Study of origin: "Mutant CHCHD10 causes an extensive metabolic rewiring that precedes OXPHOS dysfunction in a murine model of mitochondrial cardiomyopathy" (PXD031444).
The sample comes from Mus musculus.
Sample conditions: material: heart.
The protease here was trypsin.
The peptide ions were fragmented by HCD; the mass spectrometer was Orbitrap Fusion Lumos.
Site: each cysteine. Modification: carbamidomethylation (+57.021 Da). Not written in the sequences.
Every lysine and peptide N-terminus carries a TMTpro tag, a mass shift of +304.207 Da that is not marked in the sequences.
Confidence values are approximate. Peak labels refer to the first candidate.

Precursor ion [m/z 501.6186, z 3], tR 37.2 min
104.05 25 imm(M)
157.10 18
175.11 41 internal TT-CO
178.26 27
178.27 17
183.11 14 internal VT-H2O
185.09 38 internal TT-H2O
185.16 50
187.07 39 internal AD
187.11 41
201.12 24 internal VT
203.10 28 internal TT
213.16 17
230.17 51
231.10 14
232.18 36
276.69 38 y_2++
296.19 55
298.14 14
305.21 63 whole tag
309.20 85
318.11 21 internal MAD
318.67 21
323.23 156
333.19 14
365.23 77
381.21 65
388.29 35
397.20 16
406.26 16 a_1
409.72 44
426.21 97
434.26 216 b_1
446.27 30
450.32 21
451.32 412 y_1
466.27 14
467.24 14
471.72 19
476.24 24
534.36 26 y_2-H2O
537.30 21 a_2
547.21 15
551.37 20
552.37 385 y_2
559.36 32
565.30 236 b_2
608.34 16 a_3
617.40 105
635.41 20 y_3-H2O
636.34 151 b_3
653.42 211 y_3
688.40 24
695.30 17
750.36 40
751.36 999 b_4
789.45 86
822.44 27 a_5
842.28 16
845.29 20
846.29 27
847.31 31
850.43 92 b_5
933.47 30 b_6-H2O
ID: EMADVTTK (99%)
Molecular formula: C52[13C]14H113N11[15N]4O21S
Calculated monoisotopic mass: 1501.8307 Da
Precursor mass error: +2.2 ppm
Cleavages seen: 7 of 7
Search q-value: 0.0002
Order not shown by the fragments: none